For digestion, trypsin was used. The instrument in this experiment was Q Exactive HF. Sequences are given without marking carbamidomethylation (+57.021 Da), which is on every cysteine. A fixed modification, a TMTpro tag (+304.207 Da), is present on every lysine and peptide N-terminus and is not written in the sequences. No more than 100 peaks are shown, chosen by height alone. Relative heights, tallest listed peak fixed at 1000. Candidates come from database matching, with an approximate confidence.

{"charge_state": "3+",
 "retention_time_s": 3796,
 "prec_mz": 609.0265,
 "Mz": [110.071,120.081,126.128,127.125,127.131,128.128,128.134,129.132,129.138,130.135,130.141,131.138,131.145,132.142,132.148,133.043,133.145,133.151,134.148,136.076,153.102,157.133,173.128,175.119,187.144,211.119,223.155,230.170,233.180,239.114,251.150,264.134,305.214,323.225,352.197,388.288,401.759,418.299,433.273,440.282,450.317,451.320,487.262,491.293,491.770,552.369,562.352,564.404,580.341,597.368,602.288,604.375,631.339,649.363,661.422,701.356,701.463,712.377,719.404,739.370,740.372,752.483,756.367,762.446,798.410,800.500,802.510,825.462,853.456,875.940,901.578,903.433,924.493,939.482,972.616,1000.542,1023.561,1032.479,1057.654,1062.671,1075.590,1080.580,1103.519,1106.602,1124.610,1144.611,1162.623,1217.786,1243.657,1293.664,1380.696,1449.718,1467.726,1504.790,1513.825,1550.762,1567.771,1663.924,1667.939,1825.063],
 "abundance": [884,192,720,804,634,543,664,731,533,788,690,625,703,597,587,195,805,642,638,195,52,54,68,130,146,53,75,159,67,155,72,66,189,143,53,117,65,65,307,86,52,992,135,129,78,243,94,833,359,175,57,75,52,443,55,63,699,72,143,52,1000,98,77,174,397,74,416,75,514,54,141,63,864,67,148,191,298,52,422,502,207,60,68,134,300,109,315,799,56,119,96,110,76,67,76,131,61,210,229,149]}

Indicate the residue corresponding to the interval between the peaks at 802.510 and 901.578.
A gap of 99.068 fits valine (V), residue mass 99.068.

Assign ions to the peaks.
y1 +K at 451.320 | y2 +L at 564.404 | y3 +H at 701.463 | y4 +T at 802.510 | y4 2+ at 401.759 | y5 +V at 901.578 | y6 +A at 972.616 | b1 +Q at 433.273 | b2 +F at 580.341 | b3 +C at 740.372 | b4 +I at 853.456 | b5 +A at 924.493 | b6 +V at 1023.561 | b7 +T at 1124.610 | b8 2+ +H at 631.339 | b7-H2O at 1106.602 | b8-H2O at 1243.657 | a3 at 712.377 | a4 at 825.462 | p at 1825.063 | internal TH-CO at 211.119 | internal HL-CO at 223.155 | internal TH at 239.114 | internal HL at 251.150 | internal THL at 352.197 | imm H at 110.071 | imm F at 120.081 | imm C(cam) at 133.043 | whole tag at 305.214 | reporter ion at 126.128 | reporter ion at 127.125 | reporter ion at 127.131 | reporter ion at 128.128 | reporter ion at 128.134 | reporter ion at 129.132 | reporter ion at 129.138 | reporter ion at 130.135 | reporter ion at 130.141 | reporter ion at 131.138 | reporter ion at 131.145 | reporter ion at 132.142 | reporter ion at 132.148 | reporter ion at 133.145 | reporter ion at 133.151 | reporter ion at 134.148

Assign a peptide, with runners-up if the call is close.
- QFCIAVTHLK, 99%